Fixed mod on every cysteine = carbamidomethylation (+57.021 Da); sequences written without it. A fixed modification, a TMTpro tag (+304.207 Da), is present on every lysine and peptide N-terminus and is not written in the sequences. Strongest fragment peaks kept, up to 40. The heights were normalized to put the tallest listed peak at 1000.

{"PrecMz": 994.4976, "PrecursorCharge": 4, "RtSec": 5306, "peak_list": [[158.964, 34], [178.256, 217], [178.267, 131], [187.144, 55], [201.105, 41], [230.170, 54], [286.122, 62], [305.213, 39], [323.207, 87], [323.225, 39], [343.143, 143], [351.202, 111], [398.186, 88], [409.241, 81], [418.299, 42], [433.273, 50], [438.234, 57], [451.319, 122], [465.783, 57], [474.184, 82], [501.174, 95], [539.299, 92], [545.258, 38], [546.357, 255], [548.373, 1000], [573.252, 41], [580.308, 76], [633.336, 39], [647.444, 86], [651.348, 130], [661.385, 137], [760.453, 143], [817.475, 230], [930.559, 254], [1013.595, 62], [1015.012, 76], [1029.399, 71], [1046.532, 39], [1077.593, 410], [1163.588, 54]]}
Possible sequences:
* IQDVGLM[Oxidation]PMGGMVPGPVSAAAPASEAAEEEDVPK, 90%
Modified residues: oxidation on M7
Chemical formula: C159[13C]14H282N38[15N]4O57S3
Theoretical neutral mass: 3973.9972 Da
Intensity explained: 68%
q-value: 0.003
Source protein: Large ribosomal subunit protein bL12m (Mrpl12, Q9DB15)
Taxon: Mus musculus
What each peak is: 286.122 (internal PMG); 305.213 (tag ion); 343.143 (internal PMGG); 351.202 (internal VPGP); 418.299 (b1+); 438.234 (internal PGPVS); 451.319 (y1+); 474.184 (internal PMGGM); 546.357 (b2+); 548.373 (y2+); 573.252 (internal PMGGMV); 647.444 (y3+); 661.385 (b3+); 760.453 (b4+); 817.475 (b5+); 930.559 (b6+); 1013.595 (b7-CH4SO+); 1077.593 (b7+); 1163.588 (y21++)

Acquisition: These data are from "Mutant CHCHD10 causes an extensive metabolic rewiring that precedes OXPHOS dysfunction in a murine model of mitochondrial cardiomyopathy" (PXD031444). Organism: Mus musculus. Sample conditions: material: heart. Digestion: trypsin. Peptides were fragmented with HCD and the spectra were recorded on Orbitrap Fusion Lumos.